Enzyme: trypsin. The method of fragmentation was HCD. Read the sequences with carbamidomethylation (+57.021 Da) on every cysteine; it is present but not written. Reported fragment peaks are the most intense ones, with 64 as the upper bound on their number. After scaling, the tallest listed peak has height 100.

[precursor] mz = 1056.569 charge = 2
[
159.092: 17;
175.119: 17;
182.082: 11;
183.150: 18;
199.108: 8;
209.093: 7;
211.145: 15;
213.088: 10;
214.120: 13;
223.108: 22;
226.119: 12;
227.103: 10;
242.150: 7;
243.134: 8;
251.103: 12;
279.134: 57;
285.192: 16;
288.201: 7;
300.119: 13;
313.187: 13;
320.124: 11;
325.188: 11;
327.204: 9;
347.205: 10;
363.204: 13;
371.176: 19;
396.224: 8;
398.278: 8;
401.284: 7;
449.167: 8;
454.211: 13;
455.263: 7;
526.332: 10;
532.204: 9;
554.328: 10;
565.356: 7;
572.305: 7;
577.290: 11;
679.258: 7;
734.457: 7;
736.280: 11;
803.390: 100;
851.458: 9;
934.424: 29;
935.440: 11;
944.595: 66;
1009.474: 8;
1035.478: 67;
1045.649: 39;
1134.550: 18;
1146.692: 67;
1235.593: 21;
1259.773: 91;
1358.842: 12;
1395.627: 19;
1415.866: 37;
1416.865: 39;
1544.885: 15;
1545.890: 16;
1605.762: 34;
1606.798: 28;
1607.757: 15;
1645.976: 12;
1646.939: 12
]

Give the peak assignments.
175.119 is y1 +R; 288.201 is y2 +I; 401.284 is y3 +I; 734.457 is y6 +GLY; 944.595 is y8 +PL; 1045.649 is y9 +T; 1146.692 is y10 +T; 1259.773 is y11 +L; 1358.842 is y12 +V; 1415.866 is y13 +G; 251.103 is b2 +SY; 320.124 is b3-H2O; 449.167 is b4-H2O; 679.258 is b6-H2O; 736.280 is b7-H2O; 223.108 is a2; 1416.865 is y13 isotope

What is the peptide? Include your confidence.
SYSETEGVLTTPLGLYIIR
Certainty: almost certain, 99%

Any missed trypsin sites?
No site was missed.